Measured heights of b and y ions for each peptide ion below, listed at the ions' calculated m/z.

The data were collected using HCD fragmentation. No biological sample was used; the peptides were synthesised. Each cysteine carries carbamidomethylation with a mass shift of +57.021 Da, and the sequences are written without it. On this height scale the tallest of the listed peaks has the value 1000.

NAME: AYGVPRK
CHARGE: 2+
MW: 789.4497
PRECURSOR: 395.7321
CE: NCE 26
m/z;Intensity;ion
235.108;140;b2
278.682;40;y5^2+
292.129;110;b3
360.214;260;y6^2+
391.198;20;b4
400.267;300;y3
499.335;40;y4
556.357;1000;y5
719.420;60;y6

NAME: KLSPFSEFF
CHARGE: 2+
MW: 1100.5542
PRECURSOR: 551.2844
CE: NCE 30
m/z;Intensity;ion
166.086;1000;y1
242.186;60;b2
313.155;490;y2
329.218;190;b3
395.211;20;b7^2+
426.271;20;b4
529.229;10;y4
573.340;100;b5
660.372;60;b6
773.350;80;y6
789.414;640;b7
860.383;10;y7
936.483;370;b8

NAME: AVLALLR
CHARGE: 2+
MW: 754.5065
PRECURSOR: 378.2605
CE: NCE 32
m/z;Intensity;ion
171.113;380;b2
175.119;350;y1
284.197;90;b3
288.203;90;y2
355.234;20;b4
401.287;380;y3
472.324;710;y4
585.408;1000;y5
684.477;30;y6

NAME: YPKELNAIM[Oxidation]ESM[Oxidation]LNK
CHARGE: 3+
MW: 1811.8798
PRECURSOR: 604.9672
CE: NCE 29
m/z;Intensity;ion
131.081;10;y2^2+
147.113;270;y1
261.123;90;b2
261.156;130;y2
373.198;50;b6^2+
374.240;70;y3
389.218;40;b3
408.716;130;b7^2+
465.258;70;b8^2+
499.238;80;y8^2+
518.261;70;b4
521.275;70;y4
538.776;30;b9^2+
608.307;240;y5
631.345;80;b5
720.331;50;b12^2+
737.350;410;y6
745.388;150;b6
776.889;40;y13^2+
816.425;1000;b7
825.415;80;y14^2+
884.385;810;y7
929.509;130;b8
997.469;40;y8

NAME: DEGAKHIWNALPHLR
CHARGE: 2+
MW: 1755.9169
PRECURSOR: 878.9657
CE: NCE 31
m/z;Intensity;ion
175.119;620;y1
245.077;70;b2
288.203;110;y2
302.098;280;b3
373.135;170;b4
425.262;30;y3
501.230;60;b5
522.315;740;y4
628.854;250;y10^2+
635.399;150;y5
638.289;90;b6
692.902;140;y11^2+
706.436;150;y6
728.420;60;y12^2+
751.373;380;b7
756.931;400;y13^2+
820.479;330;y7
821.452;390;y14^2+
937.453;90;b8
1006.558;1000;y8
1051.496;40;b9
1119.642;570;y9
1122.533;70;b10
1235.617;200;b11
1256.701;660;y10
1384.796;30;y11
1582.812;70;b14

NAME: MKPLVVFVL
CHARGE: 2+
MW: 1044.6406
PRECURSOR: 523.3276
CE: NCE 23
m/z;Intensity;ion
132.102;340;y1
231.170;300;y2
260.143;170;b2
334.712;20;b6^2+
378.239;90;y3
408.246;370;b7^2+
457.780;250;b8^2+
470.280;20;b4
477.307;50;y4
569.348;110;b5
668.416;270;b6
786.512;210;y7
815.485;1000;b7
914.553;510;b8